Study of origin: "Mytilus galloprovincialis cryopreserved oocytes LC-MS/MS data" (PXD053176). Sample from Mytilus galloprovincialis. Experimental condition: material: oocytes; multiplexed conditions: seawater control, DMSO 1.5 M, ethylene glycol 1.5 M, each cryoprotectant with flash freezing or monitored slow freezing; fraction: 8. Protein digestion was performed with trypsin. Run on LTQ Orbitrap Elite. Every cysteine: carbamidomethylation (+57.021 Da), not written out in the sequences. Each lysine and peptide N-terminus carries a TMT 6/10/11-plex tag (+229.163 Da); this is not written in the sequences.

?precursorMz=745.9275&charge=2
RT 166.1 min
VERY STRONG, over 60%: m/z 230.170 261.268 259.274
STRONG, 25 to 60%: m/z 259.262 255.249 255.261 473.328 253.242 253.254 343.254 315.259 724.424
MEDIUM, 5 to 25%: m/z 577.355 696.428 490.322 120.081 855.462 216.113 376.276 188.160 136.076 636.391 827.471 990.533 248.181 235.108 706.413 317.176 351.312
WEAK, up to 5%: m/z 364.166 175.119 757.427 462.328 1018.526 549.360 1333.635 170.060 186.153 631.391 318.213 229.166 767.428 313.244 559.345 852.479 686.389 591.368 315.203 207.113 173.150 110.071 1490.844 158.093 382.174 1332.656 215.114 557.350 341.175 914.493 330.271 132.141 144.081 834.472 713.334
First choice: LFSFMYPK (near certain)
Calculated monoisotopic mass: 1489.8409 Da
Precursor error: -0.3 ppm
Bonds covered: 7 of 7
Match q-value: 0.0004
Observed mass: 1489.840 Da
Residues the ladder does not order: none
Peak identities: {"intact tag": 230.170, "y2": 473.328, "b1": 343.254, "a1": 315.259, "b4": 724.424, "b3": 577.355, "a4": 696.428, "b2": 490.322, "Imm-F": 120.081, "b5": 855.462, "y1": 376.276, "Imm-Y": 136.076, "y3": 636.391, "a5": 827.471, "a6": 990.533, "b4-H2O": 706.413, "internal-FSF-H2O": 364.166, "a2": 462.328, "b6": 1018.526, "a3": 549.360, "y4": 767.428, "b3-H2O": 559.345, "precursor": 1490.844, "internal-FSF": 382.174, "y5": 914.493}